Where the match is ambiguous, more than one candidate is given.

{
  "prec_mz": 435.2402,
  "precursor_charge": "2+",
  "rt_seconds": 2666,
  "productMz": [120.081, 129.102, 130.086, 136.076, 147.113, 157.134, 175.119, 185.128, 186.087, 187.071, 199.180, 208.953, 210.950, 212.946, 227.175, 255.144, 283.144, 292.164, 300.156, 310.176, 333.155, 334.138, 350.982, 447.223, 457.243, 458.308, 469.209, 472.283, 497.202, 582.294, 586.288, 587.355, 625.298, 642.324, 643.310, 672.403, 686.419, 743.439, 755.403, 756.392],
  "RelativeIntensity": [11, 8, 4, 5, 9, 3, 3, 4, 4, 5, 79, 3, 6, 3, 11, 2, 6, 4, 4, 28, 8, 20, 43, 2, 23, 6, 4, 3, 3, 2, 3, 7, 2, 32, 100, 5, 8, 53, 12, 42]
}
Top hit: LLGQ(deam)FYK [secure]
Monoisotopic mass: 868.4695 Da; Mass error: -4.1 ppm; Matched intensity: 62%; Cleavages seen: 6 of 6; Protein match: DEP domain-containing protein 7 (DEPDC7, Q96QD5); Location: 493-499; Observed mass: 868.466 Da; Order not fixed by the main ion series: none
Ions assigned: 120.081 -> immonium F, 129.102 -> y1-H2O, 130.086 -> y1-NH3, 136.076 -> immonium Y, 147.113 -> y1, 187.071 -> GQ(deam) internal, 199.180 -> a2, 227.175 -> b2, 292.164 -> y2-H2O, 300.156 -> LGQ(deam) internal, 310.176 -> y2, 334.138 -> GQ(deam)F internal, 447.223 -> LGQ(deam)F internal, 457.243 -> y3, 497.202 -> GQ(deam)FY internal, 586.288 -> y4, 643.310 -> y5, 756.392 -> y6

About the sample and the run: The specimen is from Homo sapiens. The proteins underwent trypsin digestion. Fragmentation method: HCD.